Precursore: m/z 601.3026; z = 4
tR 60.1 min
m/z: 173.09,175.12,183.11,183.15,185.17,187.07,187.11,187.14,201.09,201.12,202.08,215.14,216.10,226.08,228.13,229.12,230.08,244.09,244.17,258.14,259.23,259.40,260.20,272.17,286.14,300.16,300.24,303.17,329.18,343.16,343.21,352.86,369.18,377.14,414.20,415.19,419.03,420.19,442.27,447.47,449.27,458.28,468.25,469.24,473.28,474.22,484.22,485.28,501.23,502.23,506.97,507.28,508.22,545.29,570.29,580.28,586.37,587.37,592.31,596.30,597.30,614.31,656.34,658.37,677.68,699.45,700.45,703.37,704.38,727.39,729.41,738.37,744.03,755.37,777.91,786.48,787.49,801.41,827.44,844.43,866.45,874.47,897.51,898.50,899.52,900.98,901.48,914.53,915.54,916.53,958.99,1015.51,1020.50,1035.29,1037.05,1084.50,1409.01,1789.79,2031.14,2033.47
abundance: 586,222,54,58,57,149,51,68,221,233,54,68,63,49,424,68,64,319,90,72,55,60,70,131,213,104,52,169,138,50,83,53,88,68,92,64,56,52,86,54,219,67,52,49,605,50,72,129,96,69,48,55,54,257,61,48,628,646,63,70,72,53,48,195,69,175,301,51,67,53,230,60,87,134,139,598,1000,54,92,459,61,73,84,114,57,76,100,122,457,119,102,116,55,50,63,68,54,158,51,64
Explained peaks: b2 173.09, y2 260.20, y4 570.29, y12^2 727.39, y19^3 744.03, y6 755.37, y13^2 777.91, y14^2 827.44, y15^2 900.98, y15^2 isotope 901.48, y17^2 1015.51, y9 1084.50
Assignment: TAAENDFVTLKKDVDNAYM(+15.99)IK - very likely, 90%
PTMs: oxidation on M19
Molecular formula: C105H168N26O36S
Calculated monoisotopic mass: 2401.1835 Da
Intensity explained: 11%
From protein: Keratin, type II cytoskeletal 2 epidermal (KRT2, P35908)
Species: Homo sapiens
Observed mass: 2401.181 Da
Residues whose order the peaks leave open: T1-A2, A3-E4, N5-D6, L10-K12, D13-D15, N16-A17, Y18-M19, I20-K21

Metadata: The sample material stems from Homo sapiens. The sample: strain: HEK293; material: cell lysate; extract: GFP-Trap affinity pull-down. The sample was digested using trypsin. The spectra come from Q Exactive HF-X, and fragmentation was by HCD.